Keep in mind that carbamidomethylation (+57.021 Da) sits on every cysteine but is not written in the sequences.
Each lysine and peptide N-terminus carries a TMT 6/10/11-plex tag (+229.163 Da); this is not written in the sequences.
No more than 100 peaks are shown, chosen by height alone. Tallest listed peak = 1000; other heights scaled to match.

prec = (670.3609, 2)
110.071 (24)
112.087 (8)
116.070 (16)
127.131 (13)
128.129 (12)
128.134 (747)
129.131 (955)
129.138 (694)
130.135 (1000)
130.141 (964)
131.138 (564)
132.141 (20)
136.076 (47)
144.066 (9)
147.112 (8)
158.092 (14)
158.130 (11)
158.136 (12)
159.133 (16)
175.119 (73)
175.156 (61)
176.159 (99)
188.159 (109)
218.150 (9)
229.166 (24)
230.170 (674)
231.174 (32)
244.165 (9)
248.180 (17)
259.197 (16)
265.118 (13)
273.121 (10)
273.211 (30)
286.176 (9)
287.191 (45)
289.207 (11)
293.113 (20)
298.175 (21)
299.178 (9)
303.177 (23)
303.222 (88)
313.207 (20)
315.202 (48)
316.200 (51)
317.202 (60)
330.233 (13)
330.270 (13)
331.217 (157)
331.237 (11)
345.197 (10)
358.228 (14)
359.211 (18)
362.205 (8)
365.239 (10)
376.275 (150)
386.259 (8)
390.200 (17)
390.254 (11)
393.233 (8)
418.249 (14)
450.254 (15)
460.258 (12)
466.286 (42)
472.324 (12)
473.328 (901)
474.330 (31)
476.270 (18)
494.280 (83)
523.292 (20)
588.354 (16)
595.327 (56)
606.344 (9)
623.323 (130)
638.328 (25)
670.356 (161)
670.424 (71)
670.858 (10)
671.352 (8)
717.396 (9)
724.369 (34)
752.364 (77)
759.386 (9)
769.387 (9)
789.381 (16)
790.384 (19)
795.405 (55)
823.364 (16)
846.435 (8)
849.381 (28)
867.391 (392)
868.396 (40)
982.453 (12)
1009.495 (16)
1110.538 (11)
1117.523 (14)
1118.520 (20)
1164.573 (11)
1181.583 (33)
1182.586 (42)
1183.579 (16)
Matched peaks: reporter at 127.131; reporter at 128.129; reporter at 128.134; reporter at 129.131; reporter at 129.138; reporter at 130.135; reporter at 130.141; reporter at 131.138; reporter M+1 at 132.141; Imm-Y at 136.076; whole tag at 230.170; whole tag M+1 at 231.174; internal-YE-CO at 265.118; internal-YE at 293.113; a1+ at 303.222; b1+ at 331.217; y1+ at 376.275; a2+ at 466.286; y2+ at 473.328; y2+ M+1 at 474.330; b2-H2O+ at 476.270; b2+ at 494.280; y3+ at 588.354; a3+ at 595.327; b3+ at 623.323; p++ at 670.356; p++ M+1 at 670.858; y4+ at 717.396; a4+ at 724.369; b4+ at 752.364; y5+ at 846.435; b5-H2O+ at 849.381; b5+ at 867.391; b5+ M+1 at 868.396; y6+ at 1009.495
Peptide call: TYEEDPK (99%)
Mods: only the fixed ones | Molecular formula: C54[13C]8H96N10[15N]2O20 | Theoretical neutral mass: 1338.7073 Da | Matched intensity: 85% | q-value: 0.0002 | Protein's organism: Homo sapiens | Neutral mass: 1338.707 Da | Order not fixed by the main ion series: none

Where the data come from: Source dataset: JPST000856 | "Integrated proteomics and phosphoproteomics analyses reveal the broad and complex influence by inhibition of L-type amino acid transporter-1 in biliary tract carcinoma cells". The specimen is from Homo sapiens. The sample: strain: KKU-100; material: biliary tract cancer cells; extract: whole proteome. Peptides were produced with trypsin as the protease. Acquisition was done on Q Exactive.